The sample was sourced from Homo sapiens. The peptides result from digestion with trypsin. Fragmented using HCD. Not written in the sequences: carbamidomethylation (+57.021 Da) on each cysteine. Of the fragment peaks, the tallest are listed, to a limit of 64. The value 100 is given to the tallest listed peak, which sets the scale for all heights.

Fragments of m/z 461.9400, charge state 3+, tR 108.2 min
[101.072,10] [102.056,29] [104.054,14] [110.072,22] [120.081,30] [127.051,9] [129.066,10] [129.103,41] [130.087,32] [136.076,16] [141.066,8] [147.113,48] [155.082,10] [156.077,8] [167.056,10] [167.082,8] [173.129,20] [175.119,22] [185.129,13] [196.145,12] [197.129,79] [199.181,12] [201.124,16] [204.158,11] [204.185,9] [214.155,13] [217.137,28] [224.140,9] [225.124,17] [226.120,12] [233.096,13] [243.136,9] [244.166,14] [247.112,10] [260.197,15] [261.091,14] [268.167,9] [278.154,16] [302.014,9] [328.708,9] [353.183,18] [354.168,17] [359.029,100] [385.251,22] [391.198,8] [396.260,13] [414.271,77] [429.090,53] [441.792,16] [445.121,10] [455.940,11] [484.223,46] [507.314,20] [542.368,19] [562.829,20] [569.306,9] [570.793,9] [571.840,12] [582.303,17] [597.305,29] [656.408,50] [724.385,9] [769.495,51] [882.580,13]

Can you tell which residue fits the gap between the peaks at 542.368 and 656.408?
The residue mass of asparagine (N) is 114.043, which matches the gap of 114.040.

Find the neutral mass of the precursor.
Evaluating 3 × (m/z − 1.00728) gives 1382.798 Da.

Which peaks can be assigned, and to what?
147.113  y1 +K
260.197  y2 +L
414.271  y4 +PG
542.368  y5 +K
656.408  y6 +N
328.708  y6^2+
769.495  y7 +L
385.251  y7^2+
882.580  y8 +I
441.792  y8^2+
507.314  y9^2+ +M
571.840  y10^2+ +E
129.103  y1-H2O
130.087  y1-NH3
396.260  y4-H2O
562.829  y10-H2O^2+
224.140  b2-H2O
225.124  b2-NH3
353.183  b3-H2O
354.168  b3-NH3
484.223  b4-H2O
597.305  b5-H2O
101.072  a1
214.155  a2
455.940  precursor-H2O^3+
155.082  int(PG)
233.096  int(EM-CO)
243.136  int(LE)
261.091  int(EM)
268.167  int(PGL)
102.056  imm. E
104.054  imm. M

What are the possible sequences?
QLEMILNKPGLK (near certain)

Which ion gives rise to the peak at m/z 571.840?
The signal at m/z 571.840 is annotated y10^2+: the last 10 residues (EMILNKPGLK), charge 2+.

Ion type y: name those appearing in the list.
y1, y2, y4, y5, y6, y7, y8, y9 and y10.

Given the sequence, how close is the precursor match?
Error in ppm: +1.9 (calculated m/z 461.9391).